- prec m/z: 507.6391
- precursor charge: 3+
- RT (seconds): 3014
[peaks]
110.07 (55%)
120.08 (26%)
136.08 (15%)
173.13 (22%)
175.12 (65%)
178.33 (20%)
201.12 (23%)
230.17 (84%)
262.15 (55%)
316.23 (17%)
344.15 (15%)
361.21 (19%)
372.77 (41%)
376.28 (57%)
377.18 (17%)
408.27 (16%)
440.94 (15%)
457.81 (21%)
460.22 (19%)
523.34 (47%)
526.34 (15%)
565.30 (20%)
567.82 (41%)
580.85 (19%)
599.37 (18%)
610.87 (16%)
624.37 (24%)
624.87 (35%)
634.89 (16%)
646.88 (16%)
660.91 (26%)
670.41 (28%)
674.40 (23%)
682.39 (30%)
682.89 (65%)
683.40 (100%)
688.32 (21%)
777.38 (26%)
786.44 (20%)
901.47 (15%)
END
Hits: {"[TMT6plex]-MFGPDK[TMT6plex]LVR": 0.99}
Mods: a TMT 6/10/11-plex tag on the N-terminus and a TMT 6/10/11-plex tag on K6
Matched intensity: 33%
Bond coverage: 6 of 8
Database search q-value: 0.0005
Observed mass: 1519.895 Da
Order not fixed by the main ion series: F2-G3, P4-D5
Peak annotations:
175.12 → y1+
372.77 → y4++
580.85 → y8++
361.21 → b1+
565.30 → b3+
777.38 → b5+
567.82 → b6++
624.37 → b7++
120.08 → immonium F
230.17 → tag ion
624.87 → b7++ M+1

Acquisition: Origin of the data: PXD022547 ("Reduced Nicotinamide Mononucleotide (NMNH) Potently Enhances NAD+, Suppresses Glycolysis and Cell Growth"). This sample is of Homo sapiens origin. Conditions of this sample: material: cultured cells. Digestion enzyme: trypsin. Run on Orbitrap Fusion Lumos, fragmented with HCD.